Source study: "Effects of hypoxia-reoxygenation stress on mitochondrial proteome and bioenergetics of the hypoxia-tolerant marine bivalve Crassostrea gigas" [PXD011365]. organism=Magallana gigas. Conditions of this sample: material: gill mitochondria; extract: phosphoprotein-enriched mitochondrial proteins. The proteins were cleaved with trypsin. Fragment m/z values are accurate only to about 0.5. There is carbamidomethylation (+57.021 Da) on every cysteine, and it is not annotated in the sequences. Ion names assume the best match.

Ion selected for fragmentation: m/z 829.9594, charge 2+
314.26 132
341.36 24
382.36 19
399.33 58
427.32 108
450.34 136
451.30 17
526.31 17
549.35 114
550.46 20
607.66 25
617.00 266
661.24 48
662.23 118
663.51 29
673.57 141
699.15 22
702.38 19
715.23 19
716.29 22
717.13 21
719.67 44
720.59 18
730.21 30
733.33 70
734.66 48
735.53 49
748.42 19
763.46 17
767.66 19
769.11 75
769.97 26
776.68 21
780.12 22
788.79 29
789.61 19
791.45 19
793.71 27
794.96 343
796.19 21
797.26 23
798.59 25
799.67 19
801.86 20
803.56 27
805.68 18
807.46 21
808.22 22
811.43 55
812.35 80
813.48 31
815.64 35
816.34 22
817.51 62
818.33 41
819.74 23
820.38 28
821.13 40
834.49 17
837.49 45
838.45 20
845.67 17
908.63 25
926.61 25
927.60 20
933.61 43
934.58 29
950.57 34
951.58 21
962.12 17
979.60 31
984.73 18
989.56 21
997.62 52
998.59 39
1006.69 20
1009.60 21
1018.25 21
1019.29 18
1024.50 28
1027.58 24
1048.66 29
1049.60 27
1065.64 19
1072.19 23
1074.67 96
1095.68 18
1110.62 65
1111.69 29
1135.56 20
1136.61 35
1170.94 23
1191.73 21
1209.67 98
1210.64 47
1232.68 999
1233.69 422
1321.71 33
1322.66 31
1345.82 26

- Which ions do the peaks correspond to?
  y3 +FQR 450.34 | y4 +V 549.35 | y5 +L 662.23 | y6 +A 733.33 | y8 +VT 933.61 | y9 +D 1048.66 | y10 +S 1135.56 | y11 +P 1232.68 | y11++ 617.00 | y12 +L 1345.82 | y12++ 673.57 | b3 +AEL 314.26 | b4 +L 427.32 | b9 926.61 | b10 +A 997.62 | b11 +L 1110.62 | b12 +V 1209.67 | y7-NH3 817.51 | b8-H2O 807.46 | b9-H2O 908.63 | b10-H2O 979.60 | b12-H2O 1191.73 | a4 399.33 | y3 M+1 451.30 | y4 M+1 550.46 | y7-NH3 M+1 818.33 | y8 M+1 934.58 | b10 M+1 998.59 | b11 M+1 1111.69 | b12 M+1 1210.64 | y11 M+1 1233.69

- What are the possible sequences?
  AELLPSDVTALVFQR (prob. 99%)

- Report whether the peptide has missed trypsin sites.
  No.

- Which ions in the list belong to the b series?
  b3, b4, b9, b10, b11 and b12.

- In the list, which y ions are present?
  y3, y4, y5, y6, y8, y9, y10, y11 and y12.